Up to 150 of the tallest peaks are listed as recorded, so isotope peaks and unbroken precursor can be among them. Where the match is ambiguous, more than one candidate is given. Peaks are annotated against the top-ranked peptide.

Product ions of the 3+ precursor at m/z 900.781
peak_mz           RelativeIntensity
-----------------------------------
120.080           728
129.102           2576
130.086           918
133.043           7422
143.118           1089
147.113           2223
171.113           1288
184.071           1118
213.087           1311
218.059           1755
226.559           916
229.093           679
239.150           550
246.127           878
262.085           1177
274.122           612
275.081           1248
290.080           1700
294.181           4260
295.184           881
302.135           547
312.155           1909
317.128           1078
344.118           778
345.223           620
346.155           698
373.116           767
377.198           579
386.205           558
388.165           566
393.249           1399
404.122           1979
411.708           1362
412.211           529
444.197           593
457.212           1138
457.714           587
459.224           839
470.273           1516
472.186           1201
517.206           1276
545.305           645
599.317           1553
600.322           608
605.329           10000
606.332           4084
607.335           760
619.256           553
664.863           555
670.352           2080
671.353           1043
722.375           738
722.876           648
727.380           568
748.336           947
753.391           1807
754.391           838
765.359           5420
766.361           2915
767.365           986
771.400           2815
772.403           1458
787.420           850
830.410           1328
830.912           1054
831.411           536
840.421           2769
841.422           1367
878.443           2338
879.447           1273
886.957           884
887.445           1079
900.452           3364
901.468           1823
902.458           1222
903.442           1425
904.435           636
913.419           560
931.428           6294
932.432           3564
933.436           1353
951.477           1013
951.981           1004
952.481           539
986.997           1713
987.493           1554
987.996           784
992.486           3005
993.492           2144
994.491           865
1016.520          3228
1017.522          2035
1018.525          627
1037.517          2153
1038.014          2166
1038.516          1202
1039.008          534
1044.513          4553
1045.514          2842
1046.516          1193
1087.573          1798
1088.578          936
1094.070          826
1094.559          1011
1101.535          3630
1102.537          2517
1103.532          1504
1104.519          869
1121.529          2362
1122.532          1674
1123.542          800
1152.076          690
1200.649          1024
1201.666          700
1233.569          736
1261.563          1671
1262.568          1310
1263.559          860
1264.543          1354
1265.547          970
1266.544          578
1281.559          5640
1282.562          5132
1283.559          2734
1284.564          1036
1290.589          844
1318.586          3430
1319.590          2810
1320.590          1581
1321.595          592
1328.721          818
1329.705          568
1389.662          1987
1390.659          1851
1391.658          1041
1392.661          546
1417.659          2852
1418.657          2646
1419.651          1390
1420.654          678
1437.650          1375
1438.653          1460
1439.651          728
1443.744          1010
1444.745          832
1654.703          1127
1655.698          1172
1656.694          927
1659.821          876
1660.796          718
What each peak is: y3 (345.22), y5 (545.31), y7 (787.42), y8 (902.46), y10 (1087.57), y11 (1200.65), y12 (1328.72), y12++ (664.86), y13 (1443.74), y13++ (722.38), y15 (1659.82), y15++ (830.41), y16++ (886.96), y17++ (951.48), y18++ (987.00), y19++ (1037.52), y20++ (1094.07), b2 (171.11), y16-NH3++ (878.44), a2 (143.12), y13++ 13C (722.88), y15++ 13C (830.91), y15++ 13C2 (831.41), y17++ 13C (951.98), y17++ 13C2 (952.48), y18++ 13C (987.49), y18++ 13C2 (988.00), y19++ 13C (1038.01), y19++ 13C2 (1038.52), y10 13C (1088.58), y13 13C (1444.75)
Peptide call: VANNDLTAEISEDQIGKDEIAELGR
Certainty: 50%
Other possibilities: VANNDLTAEISEDQLGKDEIAELGR (confidence 50%)
The I/L forms fit the peaks equally well.
Observed mass: 2699.321 Da
Probably mixed in: VRVDEATC[Carbamidomethyl]IGC[Carbamidomethyl]GVC[Carbamidomethyl]ENLC[Carbamidomethyl]PDVFK, charge 3, m/z 900.07; its peaks: y1 (147.11), y2 (294.18), y3 (393.25), b4 (470.27), b5 (599.32), y5 (605.33), b6 (670.35), y6 (765.36), b7 (771.40), b8 (931.43), y8 (992.49), b9 (1044.51), b10 (1101.54), y9 (1121.53), b11 (1261.56), y10 (1281.56), b12 (1318.59), b13 (1417.66), y12 (1437.65), y14 (1654.70)

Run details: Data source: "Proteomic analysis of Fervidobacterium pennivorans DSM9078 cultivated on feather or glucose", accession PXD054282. This sample is of Fervidobacterium pennivorans DSM 9078 origin. Cleaved with trypsin. MS instrument: Orbitrap Exploris 480.